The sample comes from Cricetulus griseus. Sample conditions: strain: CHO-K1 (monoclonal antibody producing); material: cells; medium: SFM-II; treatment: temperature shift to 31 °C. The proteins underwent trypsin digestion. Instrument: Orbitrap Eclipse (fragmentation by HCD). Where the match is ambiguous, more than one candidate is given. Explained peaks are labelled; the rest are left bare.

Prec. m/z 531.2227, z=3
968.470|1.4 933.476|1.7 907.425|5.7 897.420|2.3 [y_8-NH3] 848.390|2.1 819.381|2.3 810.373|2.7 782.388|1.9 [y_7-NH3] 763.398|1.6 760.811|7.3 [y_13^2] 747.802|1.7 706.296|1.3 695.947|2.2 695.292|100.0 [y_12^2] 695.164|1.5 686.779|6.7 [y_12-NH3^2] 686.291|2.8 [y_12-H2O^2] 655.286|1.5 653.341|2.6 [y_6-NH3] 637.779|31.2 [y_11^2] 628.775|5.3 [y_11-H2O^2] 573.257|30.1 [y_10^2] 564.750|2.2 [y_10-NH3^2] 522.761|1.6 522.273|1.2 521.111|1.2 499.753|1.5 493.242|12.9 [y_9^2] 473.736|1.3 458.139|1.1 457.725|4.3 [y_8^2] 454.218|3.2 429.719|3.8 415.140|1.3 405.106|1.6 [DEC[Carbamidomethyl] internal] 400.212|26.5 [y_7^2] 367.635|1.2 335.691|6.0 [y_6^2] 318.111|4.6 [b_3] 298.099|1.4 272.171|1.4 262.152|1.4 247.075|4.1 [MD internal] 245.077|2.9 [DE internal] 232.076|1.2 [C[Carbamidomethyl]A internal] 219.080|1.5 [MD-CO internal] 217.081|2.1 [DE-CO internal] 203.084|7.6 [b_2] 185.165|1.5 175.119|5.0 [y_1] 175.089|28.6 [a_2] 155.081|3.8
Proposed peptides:
1) AMDEC[Carbamidomethyl]ADEGGRPQR: 0.99
Mods: carbamidomethylation on C5
Elemental formula: C60H98N22O25S2
Backbone bonds with an ion: 9 of 13
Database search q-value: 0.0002
Source protein: Laminin subunit gamma-1 (Lamc1, A0A8C2LYC0)
Species: Cricetulus griseus
Termini: one end was not made by the enzyme
Order taken from the database: G9-Q13